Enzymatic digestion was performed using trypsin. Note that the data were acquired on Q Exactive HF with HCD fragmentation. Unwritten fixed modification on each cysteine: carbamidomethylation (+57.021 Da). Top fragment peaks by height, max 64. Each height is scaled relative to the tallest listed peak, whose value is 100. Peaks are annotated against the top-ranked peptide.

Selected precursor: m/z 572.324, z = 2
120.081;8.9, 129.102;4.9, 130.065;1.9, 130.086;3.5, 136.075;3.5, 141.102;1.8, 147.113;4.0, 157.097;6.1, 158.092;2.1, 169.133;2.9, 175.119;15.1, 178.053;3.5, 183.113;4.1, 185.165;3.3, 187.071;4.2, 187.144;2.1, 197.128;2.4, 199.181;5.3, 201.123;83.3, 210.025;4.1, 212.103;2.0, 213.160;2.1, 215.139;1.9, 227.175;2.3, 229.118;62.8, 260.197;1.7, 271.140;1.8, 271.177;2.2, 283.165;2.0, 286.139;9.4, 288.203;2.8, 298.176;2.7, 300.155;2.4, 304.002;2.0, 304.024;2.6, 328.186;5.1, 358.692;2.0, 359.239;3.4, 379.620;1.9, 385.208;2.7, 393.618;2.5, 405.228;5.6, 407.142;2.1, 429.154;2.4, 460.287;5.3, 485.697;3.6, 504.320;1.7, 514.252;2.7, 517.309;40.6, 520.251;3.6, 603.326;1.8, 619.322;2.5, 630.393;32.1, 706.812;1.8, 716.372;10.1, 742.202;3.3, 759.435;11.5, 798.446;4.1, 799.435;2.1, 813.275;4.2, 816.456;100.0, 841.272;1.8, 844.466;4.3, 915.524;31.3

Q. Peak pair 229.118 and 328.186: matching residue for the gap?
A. Difference 99.068, in line with valine (V) (residue mass 99.068).

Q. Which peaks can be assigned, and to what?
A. 175.119 -> y1 +R, 288.203 -> y2 +L, 359.239 -> y3 +A, 460.287 -> y4 +T, 517.309 -> y5 +G, 630.393 -> y6 +L, 759.435 -> y7 +E, 816.456 -> y8 +G, 915.524 -> y9 +V, 229.118 -> b2 +DL, 328.186 -> b3 +V, 385.208 -> b4 +G, 514.252 -> b5 +E, 158.092 -> y1-17, 271.177 -> y2-17, 798.446 -> y8-18, 799.435 -> y8-17, 201.123 -> a2, 129.102 -> int. VG-28, 157.097 -> int. VG, 185.165 -> int. LV-28, 187.071 -> int. GE, 213.160 -> int. LV, 286.139 -> int. VGE, 300.155 -> int. GEL

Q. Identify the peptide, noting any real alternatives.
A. DLVGELGTALR - 99%

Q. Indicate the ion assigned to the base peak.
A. m/z 816.456 is due to y8, that is, the last 8 residues (GELGTALR), charge 1+.